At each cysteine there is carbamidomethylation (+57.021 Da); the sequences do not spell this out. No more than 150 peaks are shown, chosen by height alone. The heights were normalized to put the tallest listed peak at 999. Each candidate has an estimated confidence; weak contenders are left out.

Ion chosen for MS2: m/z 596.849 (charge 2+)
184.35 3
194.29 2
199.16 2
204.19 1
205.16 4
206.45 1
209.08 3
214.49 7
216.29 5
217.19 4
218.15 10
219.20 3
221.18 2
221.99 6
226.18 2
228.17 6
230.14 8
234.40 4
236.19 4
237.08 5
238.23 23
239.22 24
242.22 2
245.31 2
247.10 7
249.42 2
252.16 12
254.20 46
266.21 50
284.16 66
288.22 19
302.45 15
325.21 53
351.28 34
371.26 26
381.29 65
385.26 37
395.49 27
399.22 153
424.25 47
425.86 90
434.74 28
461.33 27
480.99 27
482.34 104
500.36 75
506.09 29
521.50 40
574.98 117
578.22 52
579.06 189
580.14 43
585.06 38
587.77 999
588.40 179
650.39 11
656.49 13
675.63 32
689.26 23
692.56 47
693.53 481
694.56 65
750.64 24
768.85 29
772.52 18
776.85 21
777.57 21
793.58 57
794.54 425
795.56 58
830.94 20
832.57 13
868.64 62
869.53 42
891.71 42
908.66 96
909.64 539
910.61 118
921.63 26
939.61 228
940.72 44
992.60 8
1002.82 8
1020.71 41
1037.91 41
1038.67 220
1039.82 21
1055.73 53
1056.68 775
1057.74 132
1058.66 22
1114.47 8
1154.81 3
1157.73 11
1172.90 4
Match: K[+8.0142]FDTPATVAVK[+8.0142], 99%
Chemical formula: C42[13C]12H89N9[15N]4O16
Calculated mass: 1191.6834 Da
Explained intensity: 75%
From protein: Bifunctional purine biosynthesis protein PurH (purH, A6QFT1)
Residues: 245-255
Neutral mass: 1191.683 Da
Identified fragments:
mz,ion
254.20,y2+
266.21,b2-H2O+
284.16,b2+
325.21,y3+
371.26,a3+
381.29,b3-H2O+
399.22,b3+
424.25,y4+
425.86,b8-H2O++
482.34,b4-H2O+
500.36,b4+
587.77,precursor-H2O++
693.53,y7+
694.56,y7+ isotope
777.57,y8-NH3+
794.54,y8+
795.56,y8+ isotope
868.64,b8+
869.53,b8+ isotope
909.64,y9+
910.61,y9+ isotope
921.63,b9-H2O+
939.61,b9+
940.72,b9+ isotope
1020.71,b10-H2O+
1038.67,b10+
1039.82,b10+ isotope
1056.68,y10+
1057.74,y10+ isotope

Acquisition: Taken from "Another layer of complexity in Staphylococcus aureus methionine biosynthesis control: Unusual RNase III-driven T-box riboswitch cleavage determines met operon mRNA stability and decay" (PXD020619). Source species: Staphylococcus aureus subsp. aureus str. Newman. Sample details: strain: Newman; material: cells; medium: chemically defined medium without methionine; treatment: methionine addition after methionine deprivation; dose: 10 mM methionine. Peptides were generated by digestion with trypsin. Expect fragment mass errors of up to 0.5 m/z.